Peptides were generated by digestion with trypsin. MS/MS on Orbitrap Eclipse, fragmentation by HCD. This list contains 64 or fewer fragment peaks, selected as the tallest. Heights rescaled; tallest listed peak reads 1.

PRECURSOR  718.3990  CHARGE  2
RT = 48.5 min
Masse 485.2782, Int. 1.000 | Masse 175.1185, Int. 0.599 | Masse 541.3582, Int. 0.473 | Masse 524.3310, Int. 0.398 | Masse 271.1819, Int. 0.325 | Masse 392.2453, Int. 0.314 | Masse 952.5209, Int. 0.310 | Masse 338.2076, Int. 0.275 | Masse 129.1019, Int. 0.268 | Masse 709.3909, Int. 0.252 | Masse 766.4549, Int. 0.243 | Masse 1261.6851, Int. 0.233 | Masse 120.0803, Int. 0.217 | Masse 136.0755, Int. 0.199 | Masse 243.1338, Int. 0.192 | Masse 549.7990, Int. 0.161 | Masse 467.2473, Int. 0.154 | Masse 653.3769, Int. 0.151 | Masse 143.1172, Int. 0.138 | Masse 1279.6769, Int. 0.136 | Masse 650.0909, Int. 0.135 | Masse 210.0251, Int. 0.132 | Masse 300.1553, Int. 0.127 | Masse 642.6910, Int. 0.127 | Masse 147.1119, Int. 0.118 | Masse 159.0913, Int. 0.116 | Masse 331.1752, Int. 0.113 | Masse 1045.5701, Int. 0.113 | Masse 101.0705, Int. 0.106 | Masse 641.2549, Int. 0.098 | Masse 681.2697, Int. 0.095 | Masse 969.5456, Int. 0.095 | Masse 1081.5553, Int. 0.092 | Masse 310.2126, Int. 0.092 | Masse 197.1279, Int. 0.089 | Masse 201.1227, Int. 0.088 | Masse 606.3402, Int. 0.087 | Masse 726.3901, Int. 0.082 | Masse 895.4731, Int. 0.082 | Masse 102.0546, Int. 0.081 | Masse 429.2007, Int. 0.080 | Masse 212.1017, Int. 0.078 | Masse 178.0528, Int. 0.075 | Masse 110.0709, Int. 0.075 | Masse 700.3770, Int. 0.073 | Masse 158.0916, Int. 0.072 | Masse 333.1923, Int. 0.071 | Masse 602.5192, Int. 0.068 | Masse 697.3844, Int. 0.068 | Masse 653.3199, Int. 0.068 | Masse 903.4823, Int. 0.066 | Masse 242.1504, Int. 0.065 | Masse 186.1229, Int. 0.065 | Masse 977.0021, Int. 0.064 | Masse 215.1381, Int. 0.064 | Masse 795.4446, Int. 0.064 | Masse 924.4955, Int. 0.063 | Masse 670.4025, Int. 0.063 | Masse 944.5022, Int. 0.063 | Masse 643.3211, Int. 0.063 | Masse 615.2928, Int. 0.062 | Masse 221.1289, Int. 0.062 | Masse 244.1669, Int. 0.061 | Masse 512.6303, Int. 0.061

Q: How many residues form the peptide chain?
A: Residue count: 12.

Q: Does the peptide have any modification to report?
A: Yes, it is modified: cyclisation to pyroglutamate on the N-terminus.

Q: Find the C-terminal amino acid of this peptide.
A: R, arginine.

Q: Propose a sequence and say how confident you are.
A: (pyro)-QLLEGELEPLRR
Reliability: 99%

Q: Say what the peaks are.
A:
101.0705 → immonium Q
102.0546 → immonium E
158.0916 → y_1-NH3
175.1185 → y_1
197.1279 → a_2
215.1381 → int. LE-CO
243.1338 → int. LE
300.1553 → int. LEG
310.2126 → a_3
338.2076 → b_3
392.2453 → y_6²⁺
429.2007 → int. LEGE
467.2473 → b_4
485.2782 → y_8²⁺
524.3310 → y_4-NH3
541.3582 → y_4
549.7990 → y_9²⁺
606.3402 → y_10²⁺
653.3199 → b_6
653.3769 → y_5-NH3
670.4025 → y_5
709.3909 → prec-H2O²⁺
766.4549 → y_6-NH3
952.5209 → y_8-NH3
969.5456 → y_8
1081.5553 → y_9-NH3
1261.6851 → b_11